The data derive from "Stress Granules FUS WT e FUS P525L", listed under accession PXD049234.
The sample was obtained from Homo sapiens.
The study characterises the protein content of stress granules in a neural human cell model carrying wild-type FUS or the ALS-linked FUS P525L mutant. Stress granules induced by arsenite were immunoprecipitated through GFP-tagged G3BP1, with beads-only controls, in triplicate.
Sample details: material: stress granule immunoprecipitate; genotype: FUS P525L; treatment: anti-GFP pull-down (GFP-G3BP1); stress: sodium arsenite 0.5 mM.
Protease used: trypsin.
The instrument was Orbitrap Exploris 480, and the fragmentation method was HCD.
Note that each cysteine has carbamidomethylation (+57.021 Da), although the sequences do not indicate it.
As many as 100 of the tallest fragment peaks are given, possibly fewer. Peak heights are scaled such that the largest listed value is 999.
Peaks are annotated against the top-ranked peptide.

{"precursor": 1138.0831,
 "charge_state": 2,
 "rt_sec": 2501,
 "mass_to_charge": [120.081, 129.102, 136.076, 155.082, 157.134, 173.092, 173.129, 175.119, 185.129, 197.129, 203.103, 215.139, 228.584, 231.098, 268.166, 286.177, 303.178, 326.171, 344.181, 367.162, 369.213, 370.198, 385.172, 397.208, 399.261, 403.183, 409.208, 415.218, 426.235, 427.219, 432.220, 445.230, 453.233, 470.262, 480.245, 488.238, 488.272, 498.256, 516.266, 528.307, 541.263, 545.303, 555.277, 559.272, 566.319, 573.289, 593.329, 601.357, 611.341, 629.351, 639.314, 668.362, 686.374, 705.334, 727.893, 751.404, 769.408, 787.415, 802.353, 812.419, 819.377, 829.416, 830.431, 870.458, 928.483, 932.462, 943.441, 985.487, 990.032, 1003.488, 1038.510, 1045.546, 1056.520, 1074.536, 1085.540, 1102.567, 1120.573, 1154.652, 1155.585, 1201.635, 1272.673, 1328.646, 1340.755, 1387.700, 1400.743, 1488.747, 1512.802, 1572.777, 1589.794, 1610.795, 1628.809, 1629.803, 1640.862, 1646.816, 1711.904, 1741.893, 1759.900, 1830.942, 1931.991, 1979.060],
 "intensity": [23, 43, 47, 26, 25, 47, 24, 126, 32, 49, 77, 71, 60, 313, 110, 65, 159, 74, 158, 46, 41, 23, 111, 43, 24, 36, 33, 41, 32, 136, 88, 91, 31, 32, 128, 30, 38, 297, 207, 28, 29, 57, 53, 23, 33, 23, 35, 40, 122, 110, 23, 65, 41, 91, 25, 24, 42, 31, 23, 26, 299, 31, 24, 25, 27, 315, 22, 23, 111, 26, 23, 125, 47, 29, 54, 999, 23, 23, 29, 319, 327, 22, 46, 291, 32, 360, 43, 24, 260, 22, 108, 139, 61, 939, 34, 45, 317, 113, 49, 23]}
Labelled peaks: 175.119 -> y1 +R | 303.178 -> y2 +Q | 432.220 -> y3 +E | 545.303 -> y4 +L | 705.334 -> y5 +C | 819.377 -> y6 +N | 932.462 -> y7 +L | 1045.546 -> y8 +L | 1102.567 -> y9 +G | 1201.635 -> y10 +V | 1272.673 -> y11 +A | 1387.700 -> y12 +D | 1488.747 -> y13 +T | 1589.794 -> y14 +T | 1646.816 -> y15 +G | 1759.900 -> y16 +L | 1830.942 -> y17 +A | 1931.991 -> y18 +T | 231.098 -> b2 +TE | 344.181 -> b3 +L | 445.230 -> b4 +T | 516.266 -> b5 +A | 629.351 -> b6 +L | 686.374 -> b7 +G | 787.415 -> b8 +T | 1003.488 -> b10 +TD | 1074.536 -> b11 +A | 802.353 -> y6-NH3 | 1085.540 -> y9-NH3 | 1572.777 -> y14-NH3 | 1628.809 -> y15-H2O | 1629.803 -> y15-NH3 | 1741.893 -> y16-H2O | 326.171 -> b3-H2O | 427.219 -> b4-H2O | 498.256 -> b5-H2O | 611.341 -> b6-H2O | 668.362 -> b7-H2O | 769.408 -> b8-H2O | 870.458 -> b9-H2O | 985.487 -> b10-H2O | 1056.520 -> b11-H2O | 1155.585 -> b12-H2O | 203.103 -> a2 | 488.272 -> a5 | 601.357 -> a6 | 155.082 -> internal-TA-H2O | 173.092 -> internal-TA | 197.129 -> internal-LT-H2O | 215.139 -> internal-LT | 268.166 -> internal-LTA-H2O | 286.177 -> internal-LTA | 399.261 -> internal-LTAL | 415.218 -> internal-ELTA
Leading candidate: TELTALGTTDAVGLLNCLEQR (very high, 99%)
PTMs: only the fixed ones | Calculated monoisotopic mass: 2274.1526 Da | Mass error: -0.4 ppm | Protein match: A-kinase anchor protein 9 (AKAP9, Q99996) | Protein positions: 3047-3067 | Organism: Homo sapiens | Residues whose order the peaks leave open: T1-E2
Likely co-fragmented peptide: IAIPGLAGAGNSVLLVSNLNPER, charge 2, m/z 1138.14; its peaks: 185.129 -> b2 | 829.416 -> y7 | 928.483 -> y8 | 1154.652 -> y10 | 1340.755 -> y12